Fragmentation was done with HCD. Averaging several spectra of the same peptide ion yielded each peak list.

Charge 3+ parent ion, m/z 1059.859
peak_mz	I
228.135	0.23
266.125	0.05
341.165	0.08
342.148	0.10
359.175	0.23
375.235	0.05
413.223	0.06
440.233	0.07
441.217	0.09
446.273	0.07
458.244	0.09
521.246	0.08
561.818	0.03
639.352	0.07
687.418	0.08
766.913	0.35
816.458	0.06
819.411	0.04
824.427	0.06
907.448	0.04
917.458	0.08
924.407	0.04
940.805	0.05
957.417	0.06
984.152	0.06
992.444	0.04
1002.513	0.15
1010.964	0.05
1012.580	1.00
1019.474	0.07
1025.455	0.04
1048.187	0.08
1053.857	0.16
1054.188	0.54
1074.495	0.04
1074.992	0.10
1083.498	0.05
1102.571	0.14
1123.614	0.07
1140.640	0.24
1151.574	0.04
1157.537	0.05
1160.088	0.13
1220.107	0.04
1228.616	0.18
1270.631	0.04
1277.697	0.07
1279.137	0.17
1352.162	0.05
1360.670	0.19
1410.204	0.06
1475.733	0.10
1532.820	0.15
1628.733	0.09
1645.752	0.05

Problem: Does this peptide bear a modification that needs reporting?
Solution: No reportable modification.

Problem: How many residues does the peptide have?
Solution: Number of residues: 29.

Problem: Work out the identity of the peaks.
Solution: [(375.24, "y3+"), (446.27, "y4+"), (687.42, "y6+"), (816.46, "y7+"), (1012.58, "y9+"), (1140.64, "y10+"), (1277.70, "y11+"), (639.35, "y11++"), (1532.82, "y14+"), (766.91, "y14++"), (824.43, "y15++"), (917.46, "y17++"), (1002.51, "y19++"), (1102.57, "y21++"), (1160.09, "y22++"), (1228.62, "y23++"), (1279.14, "y24++"), (1360.67, "y25++"), (1410.20, "y26++"), (1475.73, "y27++"), (984.15, "y27+++"), (228.14, "b2+"), (359.18, "b3+"), (458.24, "b4+"), (1645.75, "b15+"), (1019.47, "b19++"), (1083.50, "b20++"), (1123.61, "y10-NH3+"), (561.82, "y10-H2O++"), (1151.57, "y22-NH3++"), (1220.11, "y23-NH3++"), (1270.63, "y24-NH3++"), (1352.16, "y25-NH3++"), (341.17, "b3-H2O+"), (342.15, "b3-NH3+"), (440.23, "b4-H2O+"), (441.22, "b4-NH3+"), (957.42, "b8-NH3+"), (1157.54, "b10-NH3+"), (1628.73, "b15-NH3+"), (1010.96, "b19-NH3++"), (1074.50, "b20-H2O++"), (1074.99, "b20-NH3++"), (1053.86, "precursor-H2O+++"), (1054.19, "precursor-NH3+++"), (266.13, "int HQ")]

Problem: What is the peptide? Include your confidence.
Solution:
1) QVMVYTHDSIGLGEDGPTHQPVEQIASLR (confidence 99%)